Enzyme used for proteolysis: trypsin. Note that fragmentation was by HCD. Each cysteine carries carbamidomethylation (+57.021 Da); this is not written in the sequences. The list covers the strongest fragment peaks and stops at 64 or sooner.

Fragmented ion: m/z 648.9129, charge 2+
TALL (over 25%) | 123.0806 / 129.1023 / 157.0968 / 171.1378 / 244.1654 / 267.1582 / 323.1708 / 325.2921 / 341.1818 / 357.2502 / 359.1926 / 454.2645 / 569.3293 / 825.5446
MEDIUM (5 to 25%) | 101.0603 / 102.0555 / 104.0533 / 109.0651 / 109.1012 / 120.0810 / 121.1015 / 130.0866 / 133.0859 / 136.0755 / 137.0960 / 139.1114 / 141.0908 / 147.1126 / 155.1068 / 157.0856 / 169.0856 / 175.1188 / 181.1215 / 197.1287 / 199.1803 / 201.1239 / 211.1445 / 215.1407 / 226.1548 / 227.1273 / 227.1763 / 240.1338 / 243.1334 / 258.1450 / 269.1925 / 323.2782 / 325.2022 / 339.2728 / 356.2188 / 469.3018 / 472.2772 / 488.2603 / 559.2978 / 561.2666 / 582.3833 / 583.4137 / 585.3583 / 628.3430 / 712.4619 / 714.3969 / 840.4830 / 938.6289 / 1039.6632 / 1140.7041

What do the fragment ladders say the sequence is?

The uncharged mass of the precursor at m/z 648.9129 (2+) is 1295.811 Da.

Start at 19.018 (water plus a proton) and follow the y series from the C-terminus:
y1 147.1126: +128.0948 = K
y2 244.1654: +97.0528 = P
y3 357.2502: +113.0848 = L/I
y5 583.4137: +226.1635 = maybe L/I + L/I
y6 712.4619: +129.0482 = E
y7 825.5446: +113.0827 = L/I
y8 938.6289: +113.0843 = L/I
y9 1039.6632: +101.0343 = T
Last y ion to MH+: 257.16 = a mass that would fit E + K, or R + T

b series, N-terminal end first, starting from the mass of a proton (1.007):
b? 157.0968: +156.0895 = a mass that would fit R, or G + V
b? 258.1450: +101.0482 = T
b? 359.1926: +101.0476 = T
b? 472.2772: +113.0846 = L/I
b? 585.3583: +113.0811 = L/I
b? 714.3969: +129.0386 = E

What the steps support is [156.0895 Da]TTLLE[226.1635 Da]LPK; they leave the rest open. I and L are not distinguished.

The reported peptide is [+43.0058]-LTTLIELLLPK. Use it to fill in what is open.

[+43.0058]-L accounts for the 156.0895 gap (calc. 156.090).
LL accounts for the 226.1635 gap (calc. 226.168).
The whole peptide comes to 1295.806 Da, against 1295.811 measured.

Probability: 99%
Fragment annotation:
* 147.1126 = y1 +K
* 244.1654 = y2 +P
* 357.2502 = y3 +L
* 583.4137 = y5 +LL
* 712.4619 = y6 +E
* 825.5446 = y7 +I
* 938.6289 = y8 +L
* 1039.6632 = y9 +T
* 157.0968 = b1 +[+43.0058]-L
* 258.1450 = b2 +T
* 359.1926 = b3 +T
* 472.2772 = b4 +L
* 585.3583 = b5 +I
* 714.3969 = b6 +E
* 130.0866 = y1-17
* 226.1548 = y2-18
* 240.1338 = b2-18
* 341.1818 = b3-18
* 454.2645 = b4-18
* 129.1023 = a1
* 197.1287 = TL-18 internal
* 199.1803 = LI-28 internal
* 211.1445 = LP internal
* 215.1407 = TL internal
* 227.1763 = LI internal
* 243.1334 = IE internal
* 356.2188 = LIE internal
* 469.3018 = LIEL internal
* 102.0555 = E immonium